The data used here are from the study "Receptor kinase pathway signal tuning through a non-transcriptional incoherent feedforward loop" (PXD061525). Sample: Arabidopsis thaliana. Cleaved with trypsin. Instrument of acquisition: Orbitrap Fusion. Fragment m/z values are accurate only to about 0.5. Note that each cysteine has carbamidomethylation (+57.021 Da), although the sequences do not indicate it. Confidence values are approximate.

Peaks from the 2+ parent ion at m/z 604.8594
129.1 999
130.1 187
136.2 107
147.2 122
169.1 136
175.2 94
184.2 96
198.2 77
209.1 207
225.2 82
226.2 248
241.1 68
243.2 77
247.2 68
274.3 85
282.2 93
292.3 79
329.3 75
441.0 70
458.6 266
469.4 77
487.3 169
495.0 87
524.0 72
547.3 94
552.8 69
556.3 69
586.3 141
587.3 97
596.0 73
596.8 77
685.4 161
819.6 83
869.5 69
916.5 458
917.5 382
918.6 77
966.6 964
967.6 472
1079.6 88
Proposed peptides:
1. NKPAIVVGTPGR - very strong
Elemental formula: C53H93N17O15; Calculated monoisotopic mass: 1207.7037 Da; Explained intensity: 39%; Bonds covered: 7 of 11; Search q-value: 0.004; Residues the ladder does not order: N1-K2, A4-I5, G8-T9, P10-G11
What each peak is:
y1: 175.2
b2-H2O: 225.2
b2-NH3: 226.2
b2: 243.2
y3: 329.3
y5-H2O: 469.4
y5: 487.3
y6: 586.3
p-H2O²⁺: 596.0
y7: 685.4
y9: 869.5
y10: 966.6
y10 isotope: 967.6